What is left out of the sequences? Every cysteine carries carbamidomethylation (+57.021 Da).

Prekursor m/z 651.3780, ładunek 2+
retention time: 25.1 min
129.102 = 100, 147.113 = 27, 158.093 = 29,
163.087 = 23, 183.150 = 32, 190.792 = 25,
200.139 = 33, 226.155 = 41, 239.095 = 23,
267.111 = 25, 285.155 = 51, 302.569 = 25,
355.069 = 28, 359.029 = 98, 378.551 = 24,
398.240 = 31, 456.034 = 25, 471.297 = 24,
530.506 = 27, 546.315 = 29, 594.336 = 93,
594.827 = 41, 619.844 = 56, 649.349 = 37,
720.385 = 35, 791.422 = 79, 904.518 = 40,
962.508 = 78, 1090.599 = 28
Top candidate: GLNLIAAHSHIR
Confidence: 0.90
Molecular formula: C57H96N20O15
Theoretical neutral mass: 1300.7364 Da
Precursor error: +3.9 ppm
Bonds covered: 5 of 11
Protein: RuvB-like helicase (ASPBRDRAFT_193598, A0A1L9UTQ0)
Residues: 16-27
Organism: Aspergillus brasiliensis
Residues whose order the peaks leave open: G1-N3, H8-R12
Assigned peaks: 791.422 -> y7, 285.155 -> b3, 904.518 -> y8, 649.349 -> y5, 720.385 -> y6, 398.240 -> b4, 158.093 -> y1-NH3

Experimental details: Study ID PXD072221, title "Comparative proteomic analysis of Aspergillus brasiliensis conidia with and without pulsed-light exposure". Taxon: Aspergillus brasiliensis CBS 101740. The sample: strain: CBS 101740; material: conidia; treatment: pulsed light; dose: 1.24 J/cm2. Protease: trypsin. Instrument = Q Exactive HF.